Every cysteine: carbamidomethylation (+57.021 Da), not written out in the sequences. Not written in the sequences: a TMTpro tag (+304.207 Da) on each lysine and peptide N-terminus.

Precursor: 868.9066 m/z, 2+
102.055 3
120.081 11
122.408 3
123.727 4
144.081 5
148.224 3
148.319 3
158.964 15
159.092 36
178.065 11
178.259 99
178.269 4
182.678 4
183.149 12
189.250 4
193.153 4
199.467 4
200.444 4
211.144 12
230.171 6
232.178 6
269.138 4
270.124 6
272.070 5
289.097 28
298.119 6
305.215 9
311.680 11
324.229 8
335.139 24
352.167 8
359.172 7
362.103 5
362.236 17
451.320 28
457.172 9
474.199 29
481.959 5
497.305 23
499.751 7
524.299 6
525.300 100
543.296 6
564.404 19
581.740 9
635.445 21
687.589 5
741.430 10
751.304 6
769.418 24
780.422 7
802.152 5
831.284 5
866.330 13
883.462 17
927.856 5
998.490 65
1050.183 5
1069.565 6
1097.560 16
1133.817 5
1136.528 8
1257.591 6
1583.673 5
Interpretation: GYPFNDVCQWF
P(correct): 99%
Modifications: only the fixed ones
Molecular formula: C76[13C]7H110N16[15N]2O21S
Calculated monoisotopic mass: 1735.7989 Da
Precursor error: -0.2 ppm
Matched intensity: 44%
Bond coverage: 8 of 10
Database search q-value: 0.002
Precursor neutral mass: 1735.799 Da
Cleavage: one end was not made by the enzyme
Order not fixed by the main ion series: P3-F4, W10-F11
Annotation:
102.055 3 ?
120.081 11 imm(F)
122.408 3 ?
123.727 4 ?
144.081 5 ?
148.224 3 ?
148.319 3 ?
158.964 15 ?
159.092 36 imm(W)
178.065 11 ?
178.259 99 ?
178.269 4 ?
182.678 4 ?
183.149 12 ?
189.250 4 ?
193.153 4 ?
199.467 4 ?
200.444 4 ?
211.144 12 ?
230.171 6 ?
232.178 6 ?
269.138 4 ?
270.124 6 ?
272.070 5 ?
289.097 28 ?
298.119 6 ?
305.215 9 tag ion
311.680 11 ?
324.229 8 ?
335.139 24 ?
352.167 8 y2
359.172 7 PFN internal
362.103 5 ?
362.236 17 b1
451.320 28 ?
457.172 9 ?
474.199 29 PFND internal
481.959 5 ?
497.305 23 a2
499.751 7 ?
524.299 6 ?
525.300 100 b2
543.296 6 ?
564.404 19 ?
581.740 9 ?
635.445 21 ?
687.589 5 ?
741.430 10 a4
751.304 6 ?
769.418 24 b4
780.422 7 ?
802.152 5 ?
831.284 5 ?
866.330 13 ?
883.462 17 b5
927.856 5 ?
998.490 65 b6
1050.183 5 ?
1069.565 6 a7
1097.560 16 b7
1133.817 5 ?
1136.528 8 ?
1257.591 6 b8
1583.673 5 ?

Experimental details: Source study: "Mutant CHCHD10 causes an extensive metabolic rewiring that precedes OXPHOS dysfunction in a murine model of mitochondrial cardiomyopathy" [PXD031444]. Sample source (organism): Mus musculus. Conditions of this sample: material: heart. Digestion enzyme: trypsin. Data were collected with HCD fragmentation on Orbitrap Fusion Lumos.